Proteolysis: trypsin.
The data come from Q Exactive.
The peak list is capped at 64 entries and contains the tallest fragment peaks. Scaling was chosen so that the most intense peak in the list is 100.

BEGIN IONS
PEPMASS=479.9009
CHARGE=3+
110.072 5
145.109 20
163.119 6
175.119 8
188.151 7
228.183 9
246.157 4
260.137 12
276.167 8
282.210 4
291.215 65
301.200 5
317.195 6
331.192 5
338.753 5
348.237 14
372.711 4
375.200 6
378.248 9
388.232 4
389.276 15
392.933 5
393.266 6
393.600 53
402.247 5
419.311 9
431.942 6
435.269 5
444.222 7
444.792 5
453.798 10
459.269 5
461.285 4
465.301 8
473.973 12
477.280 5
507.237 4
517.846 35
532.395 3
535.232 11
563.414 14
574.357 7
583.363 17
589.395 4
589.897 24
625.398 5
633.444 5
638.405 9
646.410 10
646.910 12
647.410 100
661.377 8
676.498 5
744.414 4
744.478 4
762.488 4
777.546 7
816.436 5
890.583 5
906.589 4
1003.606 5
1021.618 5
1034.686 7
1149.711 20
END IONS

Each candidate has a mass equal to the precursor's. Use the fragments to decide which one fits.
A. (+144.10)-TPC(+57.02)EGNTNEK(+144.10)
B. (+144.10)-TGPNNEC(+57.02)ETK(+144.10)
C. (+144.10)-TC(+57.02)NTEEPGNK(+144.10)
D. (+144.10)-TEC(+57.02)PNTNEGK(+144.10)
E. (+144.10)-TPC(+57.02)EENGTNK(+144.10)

Answer: D

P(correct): 0.99
Fragment matches: 291.215 = y1; 348.237 = y2; 477.280 = y3; 246.157 = b1; 375.200 = b2; 535.232 = b3; 459.269 = y3-H2O; 507.237 = a3; 145.109 = tag ion